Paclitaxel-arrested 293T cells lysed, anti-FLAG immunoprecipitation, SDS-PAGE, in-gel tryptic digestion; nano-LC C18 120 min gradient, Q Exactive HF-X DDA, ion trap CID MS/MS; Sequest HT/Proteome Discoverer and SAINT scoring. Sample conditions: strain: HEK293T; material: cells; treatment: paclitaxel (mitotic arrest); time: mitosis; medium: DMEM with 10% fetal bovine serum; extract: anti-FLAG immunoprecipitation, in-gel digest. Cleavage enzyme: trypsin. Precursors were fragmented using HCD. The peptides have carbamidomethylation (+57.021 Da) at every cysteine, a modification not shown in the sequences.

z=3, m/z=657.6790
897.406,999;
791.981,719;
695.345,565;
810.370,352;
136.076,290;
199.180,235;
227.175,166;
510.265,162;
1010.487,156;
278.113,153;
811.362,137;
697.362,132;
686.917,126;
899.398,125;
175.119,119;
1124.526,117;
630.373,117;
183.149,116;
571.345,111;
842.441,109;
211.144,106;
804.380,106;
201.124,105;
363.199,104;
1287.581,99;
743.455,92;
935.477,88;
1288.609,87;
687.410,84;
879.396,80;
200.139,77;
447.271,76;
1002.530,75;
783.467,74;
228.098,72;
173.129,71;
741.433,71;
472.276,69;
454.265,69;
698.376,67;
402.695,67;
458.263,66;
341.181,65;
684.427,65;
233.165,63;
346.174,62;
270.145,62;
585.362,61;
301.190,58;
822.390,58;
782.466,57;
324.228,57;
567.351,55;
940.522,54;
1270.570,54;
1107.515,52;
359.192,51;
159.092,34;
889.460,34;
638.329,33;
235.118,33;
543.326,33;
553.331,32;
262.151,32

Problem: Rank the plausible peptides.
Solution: ILASSLVYNISDGQFTSR (almost certain, 99%)

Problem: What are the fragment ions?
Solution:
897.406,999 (y8);
791.981,719 (none);
695.345,565 (y6);
810.370,352 (y7);
136.076,290 (imm Y);
199.180,235 (a2);
227.175,166 (b2);
510.265,162 (y4);
1010.487,156 (y9);
278.113,153 (internal-YN);
811.362,137 (none);
697.362,132 (none);
686.917,126 (none);
899.398,125 (none);
175.119,119 (y1);
1124.526,117 (y10);
630.373,117 (none);
183.149,116 (none);
571.345,111 (none);
842.441,109 (none);
211.144,106 (none);
804.380,106 (none);
201.124,105 (internal-SL);
363.199,104 (y3);
1287.581,99 (y11);
743.455,92 (none);
935.477,88 (none);
1288.609,87 (none);
687.410,84 (none);
879.396,80 (y8-18);
200.139,77 (none);
447.271,76 (none);
1002.530,75 (none);
783.467,74 (none);
228.098,72 (none);
173.129,71 (internal-SL-28);
741.433,71 (none);
472.276,69 (b5);
454.265,69 (b5-18);
698.376,67 (none);
402.695,67 (none);
458.263,66 (none);
341.181,65 (none);
684.427,65 (b7);
233.165,63 (none);
346.174,62 (y3-17);
270.145,62 (none);
585.362,61 (b6);
301.190,58 (none);
822.390,58 (none);
782.466,57 (none);
324.228,57 (none);
567.351,55 (b6-18);
940.522,54 (none);
1270.570,54 (y11-17);
1107.515,52 (y10-17);
359.192,51 (internal-LASS);
159.092,34 (none);
889.460,34 (none);
638.329,33 (y5);
235.118,33 (none);
543.326,33 (none);
553.331,32 (none);
262.151,32 (y2)

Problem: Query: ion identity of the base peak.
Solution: Peak m/z 897.406 -> y8: the last 8 residues (SDGQFTSR), charge 1+.

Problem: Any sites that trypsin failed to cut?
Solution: It has none.

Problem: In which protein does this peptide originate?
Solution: Isoform 5 of Probable E3 ubiquitin-protein ligase HECTD4 (HECTD4, Q9Y4D8-5), residues 563 to 580.

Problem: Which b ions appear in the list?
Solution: b2, b5, b6 and b7.